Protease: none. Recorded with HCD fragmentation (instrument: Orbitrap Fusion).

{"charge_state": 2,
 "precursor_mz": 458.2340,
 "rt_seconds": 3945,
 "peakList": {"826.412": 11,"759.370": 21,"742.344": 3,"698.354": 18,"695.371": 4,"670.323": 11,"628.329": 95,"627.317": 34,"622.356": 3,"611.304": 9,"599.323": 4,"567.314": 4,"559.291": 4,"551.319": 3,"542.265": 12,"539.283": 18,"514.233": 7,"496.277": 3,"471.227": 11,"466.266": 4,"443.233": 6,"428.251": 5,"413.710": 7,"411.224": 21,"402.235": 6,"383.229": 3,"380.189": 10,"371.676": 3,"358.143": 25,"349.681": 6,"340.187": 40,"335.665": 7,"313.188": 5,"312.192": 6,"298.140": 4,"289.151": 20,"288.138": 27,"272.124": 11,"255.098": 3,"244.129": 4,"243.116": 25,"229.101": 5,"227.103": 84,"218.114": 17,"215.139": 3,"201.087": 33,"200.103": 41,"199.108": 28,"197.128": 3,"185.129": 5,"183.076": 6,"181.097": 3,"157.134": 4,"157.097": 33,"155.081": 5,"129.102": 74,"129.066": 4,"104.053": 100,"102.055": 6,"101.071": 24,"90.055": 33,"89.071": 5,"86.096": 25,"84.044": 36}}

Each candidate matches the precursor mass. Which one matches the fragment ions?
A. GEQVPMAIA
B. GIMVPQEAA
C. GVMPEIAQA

C, namely GVMPEIAQA. Matched ions (b and y): 2 for A, 2 for B and 12 for C.

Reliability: confident, 99%
Fragment ions: 90.055 = y1; 218.114 = y2; 289.151 = y3; 402.235 = y4; 628.329 = y6; 759.370 = y7; 157.097 = b2; 288.138 = b3; 514.233 = b5; 627.317 = b6; 698.354 = b7; 826.412 = b8; 200.103 = y2-H2O; 201.087 = y2-NH3; 272.124 = y3-NH3; 611.304 = y6-NH3; 742.344 = y7-NH3; 129.102 = a2; 599.323 = a6; 157.134 = int IA-CO; 185.129 = int IA; 199.108 = int PE-CO; 227.103 = int PE; 229.101 = int MP; 313.188 = int IAQ; 340.187 = int PEI; 358.143 = int MPE; 411.224 = int PEIA; 471.227 = int MPEI; 539.283 = int PEIAQ; 84.044 = imm. E-H2O; 86.096 = imm. L/I; 101.071 = imm. Q; 102.055 = imm. E; 104.053 = imm. M